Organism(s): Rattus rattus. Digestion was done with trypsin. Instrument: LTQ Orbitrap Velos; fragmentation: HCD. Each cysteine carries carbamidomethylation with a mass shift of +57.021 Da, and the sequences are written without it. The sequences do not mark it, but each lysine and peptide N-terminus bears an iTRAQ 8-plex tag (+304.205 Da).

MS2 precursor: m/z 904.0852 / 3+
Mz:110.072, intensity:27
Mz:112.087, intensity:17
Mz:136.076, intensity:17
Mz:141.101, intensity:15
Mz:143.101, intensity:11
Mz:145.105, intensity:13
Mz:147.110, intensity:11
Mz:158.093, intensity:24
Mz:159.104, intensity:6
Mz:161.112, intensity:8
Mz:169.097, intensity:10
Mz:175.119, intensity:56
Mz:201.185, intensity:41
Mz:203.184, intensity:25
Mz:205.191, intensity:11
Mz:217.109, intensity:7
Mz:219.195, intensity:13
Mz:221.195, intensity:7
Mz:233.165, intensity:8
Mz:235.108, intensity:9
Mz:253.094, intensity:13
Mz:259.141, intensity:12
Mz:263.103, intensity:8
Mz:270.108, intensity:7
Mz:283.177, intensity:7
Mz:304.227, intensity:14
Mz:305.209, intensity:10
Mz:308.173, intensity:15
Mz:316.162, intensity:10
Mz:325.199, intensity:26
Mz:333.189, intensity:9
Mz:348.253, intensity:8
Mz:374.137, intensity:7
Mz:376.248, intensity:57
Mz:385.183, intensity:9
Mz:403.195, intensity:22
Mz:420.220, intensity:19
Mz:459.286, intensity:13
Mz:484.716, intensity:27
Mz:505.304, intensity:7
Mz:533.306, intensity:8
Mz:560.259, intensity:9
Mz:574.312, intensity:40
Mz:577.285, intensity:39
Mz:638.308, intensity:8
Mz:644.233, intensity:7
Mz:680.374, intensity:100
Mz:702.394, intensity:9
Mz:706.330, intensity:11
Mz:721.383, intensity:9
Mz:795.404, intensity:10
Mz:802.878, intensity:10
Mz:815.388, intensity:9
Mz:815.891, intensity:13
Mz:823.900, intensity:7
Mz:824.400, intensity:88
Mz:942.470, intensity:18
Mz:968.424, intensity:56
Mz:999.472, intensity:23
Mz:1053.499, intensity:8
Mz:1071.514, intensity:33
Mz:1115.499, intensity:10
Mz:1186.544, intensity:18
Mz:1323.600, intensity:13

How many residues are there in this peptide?
It has 20 residues.

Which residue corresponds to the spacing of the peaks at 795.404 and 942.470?
That is a gap of 147.066, so it matches phenylalanine (F) (residue mass 147.068).

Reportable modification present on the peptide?
Yes. To be listed: oxidation on M2.

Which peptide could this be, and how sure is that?
AM[Oxidation]DFYDPARHDEFDFISGTR
Est. probability: 99%

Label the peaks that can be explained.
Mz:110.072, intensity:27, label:H immonium
Mz:112.087, intensity:17, label:R-NH3 immonium
Mz:136.076, intensity:17, label:Y immonium
Mz:141.101, intensity:15, label:int. PA-CO
Mz:143.101, intensity:11, label:unassigned
Mz:145.105, intensity:13, label:unassigned
Mz:147.110, intensity:11, label:unassigned
Mz:158.093, intensity:24, label:y1-NH3
Mz:159.104, intensity:6, label:unassigned
Mz:161.112, intensity:8, label:unassigned
Mz:169.097, intensity:10, label:int. PA
Mz:175.119, intensity:56, label:y1
Mz:201.185, intensity:41, label:unassigned
Mz:203.184, intensity:25, label:unassigned
Mz:205.191, intensity:11, label:unassigned
Mz:217.109, intensity:7, label:unassigned
Mz:219.195, intensity:13, label:unassigned
Mz:221.195, intensity:7, label:unassigned
Mz:233.165, intensity:8, label:unassigned
Mz:235.108, intensity:9, label:int. DF-CO
Mz:253.094, intensity:13, label:int. HD
Mz:259.141, intensity:12, label:y2-NH3
Mz:263.103, intensity:8, label:int. DF
Mz:270.108, intensity:7, label:unassigned
Mz:283.177, intensity:7, label:unassigned
Mz:304.227, intensity:14, label:unassigned
Mz:305.209, intensity:10, label:tag ion
Mz:308.173, intensity:15, label:unassigned
Mz:316.162, intensity:10, label:y3-NH3
Mz:325.199, intensity:26, label:int. PAR
Mz:333.189, intensity:9, label:y3
Mz:348.253, intensity:8, label:a1
Mz:374.137, intensity:7, label:unassigned
Mz:376.248, intensity:57, label:b1
Mz:385.183, intensity:9, label:unassigned
Mz:403.195, intensity:22, label:y4-NH3
Mz:420.220, intensity:19, label:y4
Mz:459.286, intensity:13, label:b2-CH4SO
Mz:484.716, intensity:27, label:unassigned
Mz:505.304, intensity:7, label:unassigned
Mz:533.306, intensity:8, label:y5
Mz:560.259, intensity:9, label:unassigned
Mz:574.312, intensity:40, label:b3-CH4SO
Mz:577.285, intensity:39, label:int. PARHD
Mz:638.308, intensity:8, label:b3
Mz:644.233, intensity:7, label:unassigned
Mz:680.374, intensity:100, label:y6
Mz:702.394, intensity:9, label:unassigned
Mz:706.330, intensity:11, label:int. PARHDE
Mz:721.383, intensity:9, label:b4-CH4SO
Mz:795.404, intensity:10, label:y7
Mz:802.878, intensity:10, label:unassigned
Mz:815.388, intensity:9, label:y14-H2O++
Mz:815.891, intensity:13, label:y14-NH3++
Mz:823.900, intensity:7, label:unassigned
Mz:824.400, intensity:88, label:y14++
Mz:942.470, intensity:18, label:y8
Mz:968.424, intensity:56, label:unassigned
Mz:999.472, intensity:23, label:b6-CH4SO
Mz:1053.499, intensity:8, label:y9-H2O
Mz:1071.514, intensity:33, label:y9
Mz:1115.499, intensity:10, label:unassigned
Mz:1186.544, intensity:18, label:y10
Mz:1323.600, intensity:13, label:y11